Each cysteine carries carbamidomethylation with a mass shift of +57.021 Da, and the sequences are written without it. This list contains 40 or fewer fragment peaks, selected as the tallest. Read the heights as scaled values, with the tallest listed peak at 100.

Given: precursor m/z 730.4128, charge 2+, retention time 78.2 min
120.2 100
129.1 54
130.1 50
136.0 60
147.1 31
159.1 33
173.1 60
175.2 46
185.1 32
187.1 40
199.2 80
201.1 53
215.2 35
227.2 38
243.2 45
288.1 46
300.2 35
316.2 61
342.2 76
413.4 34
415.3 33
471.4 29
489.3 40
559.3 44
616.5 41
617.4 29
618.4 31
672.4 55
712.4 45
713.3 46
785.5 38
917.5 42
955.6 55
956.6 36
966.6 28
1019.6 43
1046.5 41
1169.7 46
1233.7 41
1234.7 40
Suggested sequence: LIDVSM[+15.9949]ILAEAIR [0.99]
Molecular formula: C64H114N16O20S
Precursor mass error: -0.4 ppm
Bonds covered: 8 of 12
Protein match: Ribose-phosphate pyrophosphokinase 2 (A0A913Y0V0)
Protein's organism: Exaiptasia diaphana
Order not fixed by the main ion series: S5-M6, A9-A11
Identified fragments: {"y(1)": 175.2, "a(2)": 199.2, "b(2)": 227.2, "y(2)": 288.1, "b(3)": 342.2, "y(4)-NH3": 471.4, "y(5)": 559.3, "y(6)": 672.4, "y(7)": 785.5, "y(9)": 1019.6, "y(11)": 1233.7, "y(11) isotope": 1234.7}

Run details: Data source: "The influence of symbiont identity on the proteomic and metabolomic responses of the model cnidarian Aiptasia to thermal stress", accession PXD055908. The sample is from Exaiptasia diaphana. Sample conditions: material: host tissue fraction (symbionts removed). Proteins were cut into peptides with trypsin. Measured on Orbitrap Fusion Lumos (HCD). MS2 resolution: low (0.5 m/z tolerance).